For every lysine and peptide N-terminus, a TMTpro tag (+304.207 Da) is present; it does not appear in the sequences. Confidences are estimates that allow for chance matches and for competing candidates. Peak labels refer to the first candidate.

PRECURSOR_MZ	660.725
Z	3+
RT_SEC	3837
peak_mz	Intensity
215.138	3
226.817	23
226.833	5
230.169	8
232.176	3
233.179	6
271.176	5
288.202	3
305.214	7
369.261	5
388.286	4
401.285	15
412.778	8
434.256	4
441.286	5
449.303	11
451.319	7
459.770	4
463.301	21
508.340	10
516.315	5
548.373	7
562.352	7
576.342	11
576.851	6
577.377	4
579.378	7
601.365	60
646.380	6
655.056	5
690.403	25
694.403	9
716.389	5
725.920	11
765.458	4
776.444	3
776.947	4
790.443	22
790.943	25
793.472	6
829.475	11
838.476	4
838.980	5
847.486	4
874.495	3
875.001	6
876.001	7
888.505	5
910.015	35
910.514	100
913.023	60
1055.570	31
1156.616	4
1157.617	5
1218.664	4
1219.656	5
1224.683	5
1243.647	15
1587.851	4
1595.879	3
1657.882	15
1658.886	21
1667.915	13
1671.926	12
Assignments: y2-17 = 271.176, y2 = 288.202, cleaved tag = 305.214, b1(2+) = 369.261, y3 = 401.285, b2(2+) = 412.778, b3(2+) = 463.301, b5(2+) = 576.342, y5 = 601.365, b7(2+) = 690.403, y6 = 716.389, b8(2+) = 725.920, b9(2+) = 790.443, b9(2+) 13C = 790.943, y7 = 829.475, b10-17(2+) = 838.476, b10-17(2+) 13C = 838.980, y9 = 1055.570, y10 = 1156.616, y10 13C = 1157.617, y11 = 1243.647
Shortlist:
1) KSTPELDAEILR 0.99
PTMs: only the fixed ones
Molecular formula: C75[13C]14H152N18[15N]4O27
Theoretical neutral mass: 1979.1548 Da
Intensity explained: 39%
Bonds covered: 9 of 11
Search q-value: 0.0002
Organism: Bdellovibrio bacteriovorus
Neutral mass: 1979.153 Da

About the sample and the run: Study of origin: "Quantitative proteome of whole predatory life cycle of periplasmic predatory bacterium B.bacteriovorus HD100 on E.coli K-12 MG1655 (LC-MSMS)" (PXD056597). The biological material was derived from Bdellovibrio bacteriovorus HD100. Sample details: strain: HD100 and K-12 MG1655; material: cell pellet; genotype: wild type; medium: Ca/HEPES buffer. The proteins were cleaved with trypsin. Measurements were performed with Orbitrap Fusion Lumos as the instrument.